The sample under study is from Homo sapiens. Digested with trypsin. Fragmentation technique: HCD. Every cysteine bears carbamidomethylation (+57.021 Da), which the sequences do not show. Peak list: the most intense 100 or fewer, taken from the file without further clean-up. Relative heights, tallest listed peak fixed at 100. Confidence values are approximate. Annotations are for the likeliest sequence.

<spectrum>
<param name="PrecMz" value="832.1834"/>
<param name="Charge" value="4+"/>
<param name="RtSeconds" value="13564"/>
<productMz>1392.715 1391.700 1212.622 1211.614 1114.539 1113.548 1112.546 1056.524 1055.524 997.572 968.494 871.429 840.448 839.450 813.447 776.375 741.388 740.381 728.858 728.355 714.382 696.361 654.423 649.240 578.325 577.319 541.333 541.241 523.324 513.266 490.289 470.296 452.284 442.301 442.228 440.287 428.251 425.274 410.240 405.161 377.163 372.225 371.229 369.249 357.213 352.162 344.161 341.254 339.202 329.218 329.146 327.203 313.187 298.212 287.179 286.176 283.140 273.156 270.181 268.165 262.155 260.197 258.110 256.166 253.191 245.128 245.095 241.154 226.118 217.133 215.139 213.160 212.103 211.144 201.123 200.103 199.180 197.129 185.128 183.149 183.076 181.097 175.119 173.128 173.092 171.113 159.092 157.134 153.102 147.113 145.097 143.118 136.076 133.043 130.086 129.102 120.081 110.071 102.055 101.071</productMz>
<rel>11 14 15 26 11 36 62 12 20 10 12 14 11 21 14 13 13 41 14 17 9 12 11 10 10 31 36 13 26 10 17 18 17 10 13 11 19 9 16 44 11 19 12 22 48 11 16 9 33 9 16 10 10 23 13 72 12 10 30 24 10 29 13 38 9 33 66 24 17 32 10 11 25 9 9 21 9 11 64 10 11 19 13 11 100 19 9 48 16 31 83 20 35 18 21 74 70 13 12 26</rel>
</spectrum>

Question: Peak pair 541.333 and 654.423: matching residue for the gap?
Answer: The match is leucine or isoleucine (L/I): gap 113.090, residue mass 113.084.

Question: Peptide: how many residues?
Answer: 31 residues long.

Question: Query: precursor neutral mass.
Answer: The calculation (m/z − 1.00728) × 4 returns 3324.704 Da.

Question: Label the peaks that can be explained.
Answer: 147.11 -> y(1), 260.20 -> y(2), 490.29 -> y(4), 577.32 -> y(5), 740.38 -> y(6), 839.45 -> y(7), 968.49 -> y(8), 1055.52 -> y(9), 1112.55 -> y(10), 1211.61 -> y(11), 728.36 -> y(13) 2+, 173.09 -> b(2), 286.18 -> b(3), 357.21 -> b(4), 470.30 -> b(5), 541.33 -> b(6), 654.42 -> b(7), 129.10 -> y(1)-H2O, 130.09 -> y(1)-NH3, 371.23 -> y(3)-H2O, 1391.70 -> y(13)-CH4SO, 696.36 -> y(13)-CH4SO 2+, 268.17 -> b(3)-H2O, 339.20 -> b(4)-H2O, 452.28 -> b(5)-H2O, 523.32 -> b(6)-H2O, 145.10 -> a(2), 329.22 -> a(4), 442.30 -> a(5), 143.12 -> internal-LG-CO, 157.13 -> internal-AL-CO, 171.11 -> internal-LG, 185.13 -> internal-AL, 197.13 -> internal-VP, 200.10 -> internal-AQ, 217.13 -> internal-PF-CO, 245.10 -> internal-PM[+15.9949], 245.13 -> internal-PF, 256.17 -> internal-ALA, 258.11 -> internal-QE, 273.16 -> internal-GSK, 298.21 -> internal-LAL, 313.19 -> internal-IAQ, 329.15 -> internal-AQE, 344.16 -> internal-PM[+15.9949]V, 369.25 -> internal-ALAL, 372.23 -> internal-GSKV, 405.16 -> internal-PFC, 442.23 -> internal-IAQE, 101.07 -> Imm-Q, 102.06 -> Imm-E, 120.08 -> Imm-F, 133.04 -> Imm-C(cam), 136.08 -> Imm-Y, 287.18 -> b(3) isotope, 578.33 -> y(5) isotope, 728.86 -> y(13) 2+ isotope, 741.39 -> y(6) isotope, 840.45 -> y(7) isotope, 1056.52 -> y(9) isotope, 1113.55 -> y(10) isotope, 1212.62 -> y(11) isotope, 1392.72 -> y(13)-CH4SO isotope

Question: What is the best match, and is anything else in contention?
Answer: TALALAIAQELGSKVPFCPM[+15.9949]VGSEVYSTEIK [0.99]

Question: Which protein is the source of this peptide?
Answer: RuvB-like 1 (RUVBL1, Q9Y265), residues 77 to 107.

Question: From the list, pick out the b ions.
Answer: b2, b3, b4, b5, b6 and b7.

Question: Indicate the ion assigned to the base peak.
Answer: The peak at m/z 173.092 is b(2): the first 2 residues (TA), charge 1+.